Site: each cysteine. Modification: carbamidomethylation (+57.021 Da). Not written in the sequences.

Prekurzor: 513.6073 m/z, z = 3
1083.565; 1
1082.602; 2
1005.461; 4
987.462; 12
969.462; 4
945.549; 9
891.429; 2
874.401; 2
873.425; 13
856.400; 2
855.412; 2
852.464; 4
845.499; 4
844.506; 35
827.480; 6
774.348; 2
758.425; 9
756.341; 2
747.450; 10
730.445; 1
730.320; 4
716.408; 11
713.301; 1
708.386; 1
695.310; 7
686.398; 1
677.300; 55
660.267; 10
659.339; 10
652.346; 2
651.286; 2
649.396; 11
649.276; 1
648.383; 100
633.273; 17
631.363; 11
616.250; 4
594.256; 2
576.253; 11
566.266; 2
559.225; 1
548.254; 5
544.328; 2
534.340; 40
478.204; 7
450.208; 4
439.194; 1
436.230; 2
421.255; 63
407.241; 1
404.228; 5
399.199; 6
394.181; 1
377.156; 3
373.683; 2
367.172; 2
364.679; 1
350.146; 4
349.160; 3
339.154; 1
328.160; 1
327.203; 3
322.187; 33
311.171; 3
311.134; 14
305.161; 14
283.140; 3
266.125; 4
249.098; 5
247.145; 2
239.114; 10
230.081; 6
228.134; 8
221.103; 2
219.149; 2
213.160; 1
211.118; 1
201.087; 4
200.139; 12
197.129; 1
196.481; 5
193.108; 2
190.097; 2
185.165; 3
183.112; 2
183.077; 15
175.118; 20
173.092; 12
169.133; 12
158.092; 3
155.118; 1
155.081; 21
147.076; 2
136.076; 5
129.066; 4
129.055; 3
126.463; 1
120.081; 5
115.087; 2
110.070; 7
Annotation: 175.12 y1; 322.19 y2; 421.26 y3; 534.34 y4; 648.38 y5; 747.45 y6; 844.51 y7; 945.55 y8; 1082.60 y9; 201.09 b2; 594.26 b5; 695.31 b6; 891.43 b8; 158.09 y1-NH3; 305.16 y2-NH3; 404.23 y3-NH3; 827.48 y7-NH3; 183.08 b2-H2O; 311.13 b3-H2O; 439.19 b4-H2O; 576.25 b5-H2O; 677.30 b6-H2O; 339.15 b6-H2O²⁺; 774.35 b7-H2O; 873.43 b8-H2O; 874.40 b8-NH3; 987.46 b9-H2O; 173.09 a2; 566.27 a5; 169.13 int. PV-CO; 185.17 int. IV-CO; 197.13 int. PV; 200.14 int. NI-CO; 211.12 int. HT-CO; 213.16 int. IV; 219.15 int. VF-CO; 221.10 int. HT-H2O; 228.13 int. NI; 239.11 int. HT; 247.15 int. VF; 266.13 int. QH; 311.17 int. PVN; 327.20 int. VNI; 328.16 int. AQQ; 349.16 int. QHT-H2O; 367.17 int. QHT; 394.18 int. QQH; 110.07 immonium H; 120.08 immonium F
Top candidate: EAQQHTPVNIVFR
Est. probability: 99%
Monoisotopic mass: 1537.8001 Da
Intensity explained: 72%
Backbone bonds with an ion: 10 of 12
Protein: White collar 1 protein (SMACR_03527, A0A8S8ZZF4)
Taxon: Sordaria macrospora

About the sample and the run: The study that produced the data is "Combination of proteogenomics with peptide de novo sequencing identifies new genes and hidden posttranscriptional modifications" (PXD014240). Taxonomy: Sordaria macrospora. Enzyme used for proteolysis: trypsin.